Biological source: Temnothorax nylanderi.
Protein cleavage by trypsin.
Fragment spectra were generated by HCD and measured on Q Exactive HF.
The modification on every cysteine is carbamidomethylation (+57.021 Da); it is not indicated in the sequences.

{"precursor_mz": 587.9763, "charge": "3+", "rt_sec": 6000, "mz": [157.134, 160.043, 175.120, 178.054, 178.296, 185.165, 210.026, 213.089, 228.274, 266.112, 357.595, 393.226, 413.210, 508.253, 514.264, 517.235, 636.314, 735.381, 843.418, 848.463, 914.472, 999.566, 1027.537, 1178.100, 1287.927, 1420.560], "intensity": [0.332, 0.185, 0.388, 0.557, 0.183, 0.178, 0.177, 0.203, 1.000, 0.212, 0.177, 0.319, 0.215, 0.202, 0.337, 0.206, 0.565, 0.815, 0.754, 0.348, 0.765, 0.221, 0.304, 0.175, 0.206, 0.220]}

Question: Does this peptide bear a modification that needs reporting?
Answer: No modification to report.

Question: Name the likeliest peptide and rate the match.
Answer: RLEDLSEAIVQDFAR (99%)

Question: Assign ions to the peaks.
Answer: 175.12 -> y1 +R | 393.23 -> y3 +FA | 508.25 -> y4 +D | 636.31 -> y5 +Q | 735.38 -> y6 +V | 848.46 -> y7 +I | 514.26 -> b4 | 843.42 -> b7 +LSE | 914.47 -> b8 +A | 1027.54 -> b9 +I | 413.21 -> b7-H2O^2+

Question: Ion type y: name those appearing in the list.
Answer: y1, y3, y4, y5, y6 and y7.

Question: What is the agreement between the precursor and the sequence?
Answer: theoretical_mz=587.9758; error=+0.8 ppm.

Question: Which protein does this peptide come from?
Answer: Transmembrane emp24 domain-containing protein bai isoform X1 (LOC112460795, A0A6J1QGC3, Temnothorax curvispinosus), residues 144 to 158; it is shared, with other genes numbering 1.